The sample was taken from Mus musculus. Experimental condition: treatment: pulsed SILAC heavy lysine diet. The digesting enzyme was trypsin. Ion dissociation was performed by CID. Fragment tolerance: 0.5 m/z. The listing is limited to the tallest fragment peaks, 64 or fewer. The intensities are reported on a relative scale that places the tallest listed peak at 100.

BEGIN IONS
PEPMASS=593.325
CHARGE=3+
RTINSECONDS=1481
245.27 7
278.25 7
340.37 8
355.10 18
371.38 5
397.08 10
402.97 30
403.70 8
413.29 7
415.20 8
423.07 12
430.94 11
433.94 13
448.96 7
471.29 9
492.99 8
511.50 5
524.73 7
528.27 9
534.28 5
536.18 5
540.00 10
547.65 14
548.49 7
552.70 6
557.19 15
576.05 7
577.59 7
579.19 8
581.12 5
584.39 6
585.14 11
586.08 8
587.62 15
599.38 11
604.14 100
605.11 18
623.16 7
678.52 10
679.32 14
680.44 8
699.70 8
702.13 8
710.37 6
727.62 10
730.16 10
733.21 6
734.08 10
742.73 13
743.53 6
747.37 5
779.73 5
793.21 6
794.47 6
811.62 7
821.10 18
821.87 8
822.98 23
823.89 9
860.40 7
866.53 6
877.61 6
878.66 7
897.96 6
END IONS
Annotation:
ion	m/z
y3 +QK(+6.02)K(+6.02)	415.20
y4 +L	528.27
y5 +A	599.38
y6 +Q	727.62
y9^2 +EEQ	557.19
y11^2 +LE	678.52
y12^2 +Q	742.73
b3 +C(+57.02)K(+6.02)Q	423.07
b4 +L	536.18
b6 +EE	794.47
p-18^3	587.62
Ranking:
  C(+57.02)K(+6.02)QLEEEQQALQK(+6.02)K(+6.02) (0.99)
Elemental formula: C55[13C]18H126N22O26S
Explained intensity: 17%
Backbone bonds with an ion: 9 of 13
Source protein: Tropomyosin beta chain (Tpm2, P58774)
Position in protein: 36-49
Protein's organism: Mus musculus
Neutral mass: 1776.953 Da